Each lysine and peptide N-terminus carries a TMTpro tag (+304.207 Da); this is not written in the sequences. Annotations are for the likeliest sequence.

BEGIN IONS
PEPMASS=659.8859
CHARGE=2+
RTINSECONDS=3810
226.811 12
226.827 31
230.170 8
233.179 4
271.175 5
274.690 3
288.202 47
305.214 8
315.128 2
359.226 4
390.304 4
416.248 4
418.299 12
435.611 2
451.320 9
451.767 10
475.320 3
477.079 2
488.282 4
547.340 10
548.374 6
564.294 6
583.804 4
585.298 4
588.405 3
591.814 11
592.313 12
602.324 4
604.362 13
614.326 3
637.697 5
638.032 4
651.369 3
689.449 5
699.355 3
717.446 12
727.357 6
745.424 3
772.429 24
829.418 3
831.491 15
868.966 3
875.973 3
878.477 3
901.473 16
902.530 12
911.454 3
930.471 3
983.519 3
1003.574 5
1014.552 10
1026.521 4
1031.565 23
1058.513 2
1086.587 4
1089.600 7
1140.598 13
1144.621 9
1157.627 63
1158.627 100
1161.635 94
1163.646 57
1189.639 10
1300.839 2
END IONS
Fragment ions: 288.202 y2 | 488.282 y4 | 602.324 y5 | 772.429 y7 | 901.473 y8 | 418.299 b1 | 547.340 b2 | 604.362 b3 | 717.446 b4 | 831.491 b5 | 902.530 b6 | 1031.565 b7 | 271.175 y2-17 | 585.298 y5-17 | 390.304 a1 | 689.449 a4 | 1003.574 a7 | 651.369 p-17^2 | 315.128 int. NAE | 305.214 tag ion
Best hit: LEGLNAEIR, near certain
Mods: only the fixed ones
Elemental formula: C51[13C]7H100N14[15N]2O18
Calculated monoisotopic mass: 1317.7577 Da
Precursor error: -0.3 ppm
Backbone bonds with an ion: 7 of 8
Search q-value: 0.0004
Protein: Ribonuclease Y 2 (rny2, Q6ML54)
Protein's organism: Bdellovibrio bacteriovorus
Observed mass: 1317.757 Da
Stretches of unproven order: I8-R9

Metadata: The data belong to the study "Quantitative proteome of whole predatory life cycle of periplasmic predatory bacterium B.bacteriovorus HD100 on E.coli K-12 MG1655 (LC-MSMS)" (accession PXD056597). Sample origin: Bdellovibrio bacteriovorus HD100. Conditions of this sample: strain: HD100 and K-12 MG1655; material: cell pellet; genotype: wild type; medium: Ca/HEPES buffer. Digested with trypsin. Measured on Orbitrap Fusion Lumos.